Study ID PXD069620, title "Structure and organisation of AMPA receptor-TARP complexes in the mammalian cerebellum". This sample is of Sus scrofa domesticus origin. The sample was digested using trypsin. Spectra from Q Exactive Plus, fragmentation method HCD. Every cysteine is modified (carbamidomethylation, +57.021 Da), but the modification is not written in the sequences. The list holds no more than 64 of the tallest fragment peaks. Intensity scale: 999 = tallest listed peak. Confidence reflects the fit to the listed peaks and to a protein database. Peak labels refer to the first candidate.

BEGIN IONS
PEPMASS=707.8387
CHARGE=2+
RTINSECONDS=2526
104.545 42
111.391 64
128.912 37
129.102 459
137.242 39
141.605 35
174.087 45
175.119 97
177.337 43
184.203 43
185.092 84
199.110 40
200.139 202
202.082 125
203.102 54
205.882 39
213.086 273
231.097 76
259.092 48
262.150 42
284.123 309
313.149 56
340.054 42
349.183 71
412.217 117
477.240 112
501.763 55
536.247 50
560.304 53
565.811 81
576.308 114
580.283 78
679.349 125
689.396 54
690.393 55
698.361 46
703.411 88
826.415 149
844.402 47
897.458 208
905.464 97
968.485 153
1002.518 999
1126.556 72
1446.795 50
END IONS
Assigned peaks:
  175.119 y1 +R
  580.283 y4 +NQY
  679.349 y5 +V
  826.415 y6 +F
  897.458 y7 +A
  968.485 y8 +A
  1126.556 y10 +GT
  202.082 b2 +NS
  174.087 a2
First choice: NSSGTAAFVNQYR
Estimated confidence: 99%
Formula: C60H91N19O21
Error: -0.6 ppm
Precursor neutral mass: 1413.663 Da
Termini: one end was not made by the enzyme
Residues whose order the peaks leave open: N1-S2, G4-T5, N10-Y12